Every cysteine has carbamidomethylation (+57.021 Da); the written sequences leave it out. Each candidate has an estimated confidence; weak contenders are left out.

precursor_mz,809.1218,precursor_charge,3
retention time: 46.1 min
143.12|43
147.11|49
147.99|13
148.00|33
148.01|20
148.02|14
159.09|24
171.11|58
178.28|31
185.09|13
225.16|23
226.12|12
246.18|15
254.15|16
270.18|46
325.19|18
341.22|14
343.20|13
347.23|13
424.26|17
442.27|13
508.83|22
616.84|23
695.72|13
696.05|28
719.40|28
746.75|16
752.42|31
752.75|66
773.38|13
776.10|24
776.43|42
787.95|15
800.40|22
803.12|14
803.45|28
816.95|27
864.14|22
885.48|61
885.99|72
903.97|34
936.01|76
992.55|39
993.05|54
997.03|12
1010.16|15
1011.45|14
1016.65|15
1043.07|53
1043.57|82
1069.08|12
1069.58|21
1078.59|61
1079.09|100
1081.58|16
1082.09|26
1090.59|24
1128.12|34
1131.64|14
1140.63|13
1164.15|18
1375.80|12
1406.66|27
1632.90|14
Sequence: VAVATLTHEQMIDLLRTSVTVK - very strong, 99%
Molecular formula: C106H185N29O33S; Error: +1.0 ppm; Intensity explained: 71%; Bonds covered: 13 of 21; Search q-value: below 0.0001; Observed mass: 2424.344 Da
Peaks accounted for: 143.12 a(2), 147.11 y(1), 171.11 b(2), 246.18 y(2), 270.18 b(3), 341.22 b(4), 343.20 internal AVAT, 347.23 y(3), 424.26 b(5)-H2O, 442.27 b(5), 508.83 y(9)(2+), 719.40 y(19)(3+), 752.42 y(20)(3+), 752.75 y(20)(3+) 13C, 776.10 y(21)(3+), 776.43 y(21)(3+) 13C, 803.12 p-H2O(3+), 803.45 p-NH3(3+), 816.95 y(14)(2+), 885.48 y(15)(2+), 885.99 y(15)(2+) 13C, 936.01 y(16)(2+), 992.55 y(17)(2+), 993.05 y(17)(2+) 13C, 1016.65 y(9), 1043.07 y(18)(2+), 1043.57 y(18)(2+) 13C, 1069.58 y(19)-H2O(2+), 1078.59 y(19)(2+), 1079.09 y(19)(2+) 13C, 1081.58 b(20)-H2O(2+), 1082.09 b(20)-NH3(2+), 1090.59 b(20)(2+), 1128.12 y(20)(2+), 1375.80 y(12), 1632.90 y(14)

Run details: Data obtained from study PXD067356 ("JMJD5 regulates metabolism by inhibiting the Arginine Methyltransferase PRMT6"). Species listed for the study: Homo sapiens and Mus musculus. The proteins had been digested by trypsin. For these measurements the instrument was Orbitrap Fusion Lumos and fragmentation was done by HCD.